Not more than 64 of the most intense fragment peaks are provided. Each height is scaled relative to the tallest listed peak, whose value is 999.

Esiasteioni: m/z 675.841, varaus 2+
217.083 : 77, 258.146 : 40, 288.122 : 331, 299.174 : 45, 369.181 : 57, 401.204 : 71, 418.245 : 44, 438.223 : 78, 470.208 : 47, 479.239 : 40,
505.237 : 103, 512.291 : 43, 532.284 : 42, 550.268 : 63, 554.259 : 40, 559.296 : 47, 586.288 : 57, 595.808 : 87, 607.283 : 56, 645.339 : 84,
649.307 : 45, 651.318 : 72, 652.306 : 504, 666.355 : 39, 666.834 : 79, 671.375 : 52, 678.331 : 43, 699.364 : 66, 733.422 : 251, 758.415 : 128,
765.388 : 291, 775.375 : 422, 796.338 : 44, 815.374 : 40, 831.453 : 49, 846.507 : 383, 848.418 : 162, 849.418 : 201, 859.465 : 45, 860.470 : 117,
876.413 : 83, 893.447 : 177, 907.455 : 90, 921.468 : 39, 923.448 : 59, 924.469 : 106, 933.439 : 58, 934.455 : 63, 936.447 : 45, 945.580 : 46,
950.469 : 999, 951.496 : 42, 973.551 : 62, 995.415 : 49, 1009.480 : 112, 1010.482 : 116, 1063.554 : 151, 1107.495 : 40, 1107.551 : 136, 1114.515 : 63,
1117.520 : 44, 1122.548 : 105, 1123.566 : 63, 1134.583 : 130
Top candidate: SEALGQIFDSQR, probability 99%
Modified residues: none
Theoretical neutral mass: 1349.6575 Da
Backbone bonds with an ion: 7 of 11
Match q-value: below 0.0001
Protein: Galectin-3-binding protein (LGALS3BP, Q08380)
Taxon: Homo sapiens
Cleavage: one end was not made by the enzyme
Peak annotations:
217.083 : 77 b2, 258.146 : 40 ?, 288.122 : 331 b3, 299.174 : 45 internal LGQ, 369.181 : 57 ?, 401.204 : 71 b4, 418.245 : 44 ?, 438.223 : 78 y7-H2O++, 470.208 : 47 ?, 479.239 : 40 ?,
505.237 : 103 y4, 512.291 : 43 ?, 532.284 : 42 y9++, 550.268 : 63 ?, 554.259 : 40 ?, 559.296 : 47 y10-NH3++, 586.288 : 57 b6, 595.808 : 87 ?, 607.283 : 56 ?, 645.339 : 84 ?,
649.307 : 45 ?, 651.318 : 72 ?, 652.306 : 504 y5, 666.355 : 39 ?, 666.834 : 79 p-H2O++, 671.375 : 52 a7, 678.331 : 43 ?, 699.364 : 66 b7, 733.422 : 251 ?, 758.415 : 128 ?,
765.388 : 291 y6, 775.375 : 422 ?, 796.338 : 44 ?, 815.374 : 40 ?, 831.453 : 49 ?, 846.507 : 383 ?, 848.418 : 162 ?, 849.418 : 201 ?, 859.465 : 45 ?, 860.470 : 117 ?,
876.413 : 83 y7-NH3, 893.447 : 177 y7, 907.455 : 90 ?, 921.468 : 39 ?, 923.448 : 59 ?, 924.469 : 106 ?, 933.439 : 58 y8-NH3, 934.455 : 63 ?, 936.447 : 45 ?, 945.580 : 46 ?,
950.469 : 999 y8, 951.496 : 42 ?, 973.551 : 62 ?, 995.415 : 49 ?, 1009.480 : 112 ?, 1010.482 : 116 ?, 1063.554 : 151 y9, 1107.495 : 40 ?, 1107.551 : 136 ?, 1114.515 : 63 ?,
1117.520 : 44 ?, 1122.548 : 105 ?, 1123.566 : 63 ?, 1134.583 : 130 y10

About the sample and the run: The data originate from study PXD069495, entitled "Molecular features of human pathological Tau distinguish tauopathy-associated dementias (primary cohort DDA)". Sample source (organism): Homo sapiens. The sample: material: cerebral cortex; clinical group: chronic traumatic encephalopathy; extract: sarkosyl-insoluble fraction. Digestion of the proteins employed trypsin. Acquired on timsTOF Pro.